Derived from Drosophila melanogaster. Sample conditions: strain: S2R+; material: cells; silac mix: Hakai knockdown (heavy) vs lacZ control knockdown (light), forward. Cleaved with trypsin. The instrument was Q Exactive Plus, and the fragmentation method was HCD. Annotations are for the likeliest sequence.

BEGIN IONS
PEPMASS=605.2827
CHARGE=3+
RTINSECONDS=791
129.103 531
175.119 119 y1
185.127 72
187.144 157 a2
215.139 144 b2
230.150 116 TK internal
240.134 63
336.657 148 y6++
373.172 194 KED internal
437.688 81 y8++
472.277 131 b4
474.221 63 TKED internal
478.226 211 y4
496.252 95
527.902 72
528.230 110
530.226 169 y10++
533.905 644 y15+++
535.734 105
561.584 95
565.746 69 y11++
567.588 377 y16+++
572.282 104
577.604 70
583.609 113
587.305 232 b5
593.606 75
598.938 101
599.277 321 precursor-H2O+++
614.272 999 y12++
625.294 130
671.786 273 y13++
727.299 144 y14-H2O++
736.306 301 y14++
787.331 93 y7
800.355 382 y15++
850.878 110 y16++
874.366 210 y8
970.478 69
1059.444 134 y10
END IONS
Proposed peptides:
* LTKEDPAGQSN(+0.98)GHSSER (0.98)
Modified residues: deamidation on N11; Molecular formula: C72H116N24O31; Error: +1.3 ppm; Matched intensity: 76%; Backbone bonds with an ion: 12 of 16; Residues the ladder does not order: G8-Q9, G12-H13, S14-E16